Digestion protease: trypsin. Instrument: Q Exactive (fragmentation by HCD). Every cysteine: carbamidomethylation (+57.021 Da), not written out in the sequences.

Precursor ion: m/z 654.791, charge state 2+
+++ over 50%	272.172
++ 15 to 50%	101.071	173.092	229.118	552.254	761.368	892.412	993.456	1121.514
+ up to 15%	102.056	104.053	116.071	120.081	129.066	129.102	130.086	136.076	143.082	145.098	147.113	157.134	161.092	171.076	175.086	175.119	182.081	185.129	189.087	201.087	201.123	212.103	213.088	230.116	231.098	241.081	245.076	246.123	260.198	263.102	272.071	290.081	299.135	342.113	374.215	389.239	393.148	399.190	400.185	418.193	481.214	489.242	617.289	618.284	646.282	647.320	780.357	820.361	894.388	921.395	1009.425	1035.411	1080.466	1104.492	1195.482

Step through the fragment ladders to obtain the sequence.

The neutral mass is 1307.567 Da for the 2+ precursor at m/z 654.791.

y series, read from the C-terminus, beginning at water plus a proton (19.018):
y1 175.119: +156.101 = R
y2 272.172: +97.053 = P
y? 617.289: +345.117 = unidentified residues
y? 780.357: +163.068 = Y
y? 894.388: +114.031 = N
y? 1009.425: +115.037 = D
y? 1080.466: +71.041 = A
y? 1195.482: +115.016 = D
Delta mass, final y ion to intact peptide (MH+): 113.09 = L/I

From these steps alone: LDADNY[345.117 Da]PR. I and L are not distinguished.

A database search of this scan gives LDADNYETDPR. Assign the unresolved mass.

345.117: ETD, 345.117 by calculation
Calculated mass 1307.563 Da; observed 1307.567 Da.

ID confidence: confident, 99%
Peak identities:
| m/z | ion |
|---|---|
| 102.056 | imm(E) |
| 136.076 | imm(Y) |
| 175.119 | y1 |
| 201.123 | a2 |
| 229.118 | b2 |
| 272.172 | y2 |
| 617.289 | y5 |
| 646.282 | precursor-NH3²⁺ |
| 780.357 | y6 |
| 894.388 | y7 |
| 1009.425 | y8 |
| 1080.466 | y9 |
| 1195.482 | y10 |